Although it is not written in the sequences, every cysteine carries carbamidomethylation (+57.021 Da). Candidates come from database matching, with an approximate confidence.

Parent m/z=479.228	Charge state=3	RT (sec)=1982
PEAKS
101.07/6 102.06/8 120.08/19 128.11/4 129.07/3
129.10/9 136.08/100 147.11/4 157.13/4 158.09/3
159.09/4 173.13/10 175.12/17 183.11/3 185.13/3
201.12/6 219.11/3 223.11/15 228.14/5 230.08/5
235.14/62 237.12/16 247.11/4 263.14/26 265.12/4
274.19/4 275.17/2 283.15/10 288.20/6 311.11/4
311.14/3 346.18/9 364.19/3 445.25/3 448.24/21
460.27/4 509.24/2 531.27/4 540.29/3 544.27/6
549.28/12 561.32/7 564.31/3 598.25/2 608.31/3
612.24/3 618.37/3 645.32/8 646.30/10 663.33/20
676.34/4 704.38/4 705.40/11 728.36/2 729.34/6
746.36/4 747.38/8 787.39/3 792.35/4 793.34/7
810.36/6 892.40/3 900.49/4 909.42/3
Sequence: VYVTYM[Oxidation]NTCIR
Match confidence: 0.98
Mods: oxidation on M6
Molecular formula: C62H98N16O19S2
Calculated monoisotopic mass: 1434.6636 Da
Share of listed intensity explained: 66%
Cleavages seen: 7 of 10
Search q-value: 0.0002
Observed mass: 1434.662 Da
Fragment annotation:
- Imm-Y, 136.08
- y1-NH3, 158.09
- internal VT-CO, 173.13
- y1, 175.12
- internal VT-H2O, 183.11
- internal VT, 201.12
- a2, 235.14
- internal TY-CO, 237.12
- internal TY-H2O, 247.11
- b2, 263.14
- internal TY, 265.12
- y2, 288.20
- internal YM[Oxidation], 311.11
- internal YVT-H2O, 346.18
- internal YVT, 364.19
- b4-H2O, 445.25
- y3, 448.24
- y4-H2O, 531.27
- y4, 549.28
- b5-H2O, 608.31
- y5-H2O, 645.32
- y5-NH3, 646.30
- y5, 663.33
- y6-CH4SO, 746.36
- y6-H2O, 792.35
- y6-NH3, 793.34
- y6, 810.36
- y7-CH4SO, 909.42
Another precursor seems to contribute: LASSQAEADTWVR, charge 3, m/z 478.57; its peaks: b2 185.13, y2 274.19, y3 460.27, y4 561.32, y5 676.34, y6 747.38

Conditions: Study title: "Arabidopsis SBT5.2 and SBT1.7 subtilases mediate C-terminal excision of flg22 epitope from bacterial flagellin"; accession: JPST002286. Recorded for this sample: organism: Arabidopsis thaliana; strain: Columbia; material: submerged culture medium; genotype: wild type; medium: B5 liquid medium with 1% sucrose; extract: Lys-C/trypsin digest. The digesting enzyme was trypsin. For these measurements the instrument was Q Exactive and fragmentation was done by HCD.